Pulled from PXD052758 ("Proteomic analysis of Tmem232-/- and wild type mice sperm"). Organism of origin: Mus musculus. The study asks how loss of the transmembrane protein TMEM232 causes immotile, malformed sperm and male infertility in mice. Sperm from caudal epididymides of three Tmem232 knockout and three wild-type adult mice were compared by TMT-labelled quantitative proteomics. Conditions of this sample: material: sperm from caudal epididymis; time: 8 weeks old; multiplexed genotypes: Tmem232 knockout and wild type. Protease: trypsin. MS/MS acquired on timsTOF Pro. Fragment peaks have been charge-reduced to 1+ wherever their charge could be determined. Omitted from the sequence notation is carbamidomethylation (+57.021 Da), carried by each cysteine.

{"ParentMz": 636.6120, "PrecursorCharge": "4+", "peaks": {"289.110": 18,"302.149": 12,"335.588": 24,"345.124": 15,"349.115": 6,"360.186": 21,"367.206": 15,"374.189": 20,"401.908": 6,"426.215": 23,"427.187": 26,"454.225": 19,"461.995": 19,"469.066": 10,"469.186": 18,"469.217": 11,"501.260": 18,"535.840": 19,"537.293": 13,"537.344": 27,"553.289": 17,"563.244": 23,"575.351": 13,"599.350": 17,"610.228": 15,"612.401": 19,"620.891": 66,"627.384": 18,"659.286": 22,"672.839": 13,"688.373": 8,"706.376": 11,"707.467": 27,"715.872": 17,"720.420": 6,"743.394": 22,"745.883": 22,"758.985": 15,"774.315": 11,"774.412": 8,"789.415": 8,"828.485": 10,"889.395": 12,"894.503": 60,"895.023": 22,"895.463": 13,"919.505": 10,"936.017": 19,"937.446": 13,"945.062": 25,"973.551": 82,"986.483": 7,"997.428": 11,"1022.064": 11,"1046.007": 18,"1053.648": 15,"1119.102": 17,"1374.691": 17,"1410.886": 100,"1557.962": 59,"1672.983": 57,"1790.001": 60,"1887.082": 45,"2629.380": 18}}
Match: IVSSNVGVDDFGLGILLASKQVRR, 90%
Monoisotopic mass: 2542.4231 Da
Intensity explained: 32%
Neutral mass: 2542.419 Da
Assigned peaks: 501.260 = b(5); 535.840 = y(9)^2; 620.891 = y(11)^2; 828.485 = y(15)-NH3^2; 894.503 = y(16)^2; 986.483 = b(10); 1053.648 = y(9)-NH3; 1410.886 = y(13); 1557.962 = y(14); 1672.983 = y(15); 1887.082 = y(17)